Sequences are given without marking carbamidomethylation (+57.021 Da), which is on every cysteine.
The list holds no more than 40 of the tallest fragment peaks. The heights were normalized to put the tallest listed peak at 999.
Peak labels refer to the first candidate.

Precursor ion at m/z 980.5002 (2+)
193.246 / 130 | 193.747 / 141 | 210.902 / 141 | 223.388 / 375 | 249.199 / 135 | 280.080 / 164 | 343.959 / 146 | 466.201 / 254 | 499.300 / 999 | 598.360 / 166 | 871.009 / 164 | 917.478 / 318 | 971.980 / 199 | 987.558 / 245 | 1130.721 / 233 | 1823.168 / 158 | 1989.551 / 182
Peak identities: 466.201 (b5); 499.300 (y4); 598.360 (y5); 971.980 (parent-NH3(2+)); 987.558 (y8)
Candidate sequences:
- AAGEHTKYDLFEVPVQR, probability 0.90
Modified residues: none
Monoisotopic mass: 1958.9850 Da
Mass error: +0.4 ppm
Cleavages seen: 4 of 16
Source protein: succinate dehydrogenase (sdhB, A0A060HCL0)
Species: Nitrososphaera viennensis
Observed mass: 1958.986 Da
Residues whose order the peaks leave open: A1-H5, T6-D9, L10-E12, P14-R17

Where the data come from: Material from Nitrososphaera viennensis EN76 was analysed. Sample conditions: strain: EN76; material: cells; treatment: copper limitation (TETA chelator); time: 13 days; extract: TRIzol protein extract. Digested with trypsin. What were the spectra measured on? Q Exactive Plus. Fragment m/z values are singly charged equivalents where a charge could be assigned, and as recorded otherwise.